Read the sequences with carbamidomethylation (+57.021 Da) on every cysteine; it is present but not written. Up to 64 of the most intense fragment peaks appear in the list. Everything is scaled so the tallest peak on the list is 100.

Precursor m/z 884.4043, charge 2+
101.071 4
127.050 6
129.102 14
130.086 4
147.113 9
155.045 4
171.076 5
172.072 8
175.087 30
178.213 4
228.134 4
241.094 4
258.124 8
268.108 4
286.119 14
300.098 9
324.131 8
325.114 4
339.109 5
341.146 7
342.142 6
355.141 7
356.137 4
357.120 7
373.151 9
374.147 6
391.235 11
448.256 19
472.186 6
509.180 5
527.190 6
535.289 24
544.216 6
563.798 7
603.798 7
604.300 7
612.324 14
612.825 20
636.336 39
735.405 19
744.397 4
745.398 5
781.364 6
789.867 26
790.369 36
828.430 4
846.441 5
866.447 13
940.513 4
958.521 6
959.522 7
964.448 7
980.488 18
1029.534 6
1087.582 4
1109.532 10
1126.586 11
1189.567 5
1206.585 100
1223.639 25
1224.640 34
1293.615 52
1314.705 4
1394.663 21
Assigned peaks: none
Putative peptide: unknown

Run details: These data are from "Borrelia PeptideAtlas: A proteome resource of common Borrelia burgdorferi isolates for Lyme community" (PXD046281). Species: Borreliella burgdorferi. Sample details: run type: fraction series; strain: B31-5A4; extract: total proteome, high pH reversed-phase fractionation; fraction: fraction 7.